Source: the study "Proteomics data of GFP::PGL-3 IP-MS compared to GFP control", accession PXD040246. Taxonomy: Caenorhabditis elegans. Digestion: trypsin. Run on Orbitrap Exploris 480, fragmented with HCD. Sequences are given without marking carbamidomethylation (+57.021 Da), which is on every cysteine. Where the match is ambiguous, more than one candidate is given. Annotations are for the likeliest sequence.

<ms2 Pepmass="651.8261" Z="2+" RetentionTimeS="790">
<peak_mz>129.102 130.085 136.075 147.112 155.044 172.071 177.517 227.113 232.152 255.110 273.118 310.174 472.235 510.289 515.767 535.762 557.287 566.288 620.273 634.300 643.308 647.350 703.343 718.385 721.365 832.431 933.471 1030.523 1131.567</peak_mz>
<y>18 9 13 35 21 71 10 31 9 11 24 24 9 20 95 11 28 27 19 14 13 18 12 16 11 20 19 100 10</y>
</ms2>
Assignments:
- 147.112: y_1 +K
- 310.174: y_2 +Y
- 510.289: y_4 +SI
- 647.350: y_5 +H
- 718.385: y_6 +A
- 832.431: y_7 +N
- 933.471: y_8 +T
- 1030.523: y_9 +P
- 515.767: y_9(2+)
- 1131.567: y_10 +T
- 566.288: y_10(2+)
- 172.071: b_2 +GN
- 273.118: b_3 +T
- 129.102: y_1-18
- 130.085: y_1-17
- 557.287: y_10-18(2+)
- 155.044: b_2-17
- 255.110: b_3-18
- 643.308: precursor-17(2+)
- 136.075: imm Y
Candidates, best first:
1. GNTPTNAHSIYK (99%)
Elemental formula: C56H87N17O19; Matched intensity: 82%; Backbone bonds with an ion: 9 of 11; Protein: Leucine aminopeptidase 1 (lap-1, P34629); Measured neutral mass: 1301.638 Da; Residues whose order the peaks leave open: G1-N2, S9-I10